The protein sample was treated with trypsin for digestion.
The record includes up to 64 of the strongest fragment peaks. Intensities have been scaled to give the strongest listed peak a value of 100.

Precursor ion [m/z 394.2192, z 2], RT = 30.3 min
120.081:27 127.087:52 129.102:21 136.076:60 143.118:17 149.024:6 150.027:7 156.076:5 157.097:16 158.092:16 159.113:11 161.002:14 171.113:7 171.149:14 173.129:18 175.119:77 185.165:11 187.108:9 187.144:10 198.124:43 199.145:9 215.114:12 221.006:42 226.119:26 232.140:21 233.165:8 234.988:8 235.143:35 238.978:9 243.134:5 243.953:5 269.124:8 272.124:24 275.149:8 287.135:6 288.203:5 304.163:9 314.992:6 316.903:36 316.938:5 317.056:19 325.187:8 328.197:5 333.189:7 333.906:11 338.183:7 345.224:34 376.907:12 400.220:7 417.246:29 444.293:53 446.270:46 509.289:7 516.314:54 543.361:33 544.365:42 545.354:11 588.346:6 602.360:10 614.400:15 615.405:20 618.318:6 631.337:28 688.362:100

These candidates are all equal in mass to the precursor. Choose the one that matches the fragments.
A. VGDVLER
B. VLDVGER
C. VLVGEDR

Answer: A
Ion types: b and y; matched: 8 for A, 3 for B and 2 for C.

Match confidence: 0.99
Ions assigned: y6 = 688.36; y1 = 175.12; y4 = 516.31; y3 = 417.25; y5 = 631.34; b3 = 272.12; a2 = 129.10; b2 = 157.10; y1-17 = 158.09; y2 = 304.16; y3-17 = 400.22; y2-17 = 287.14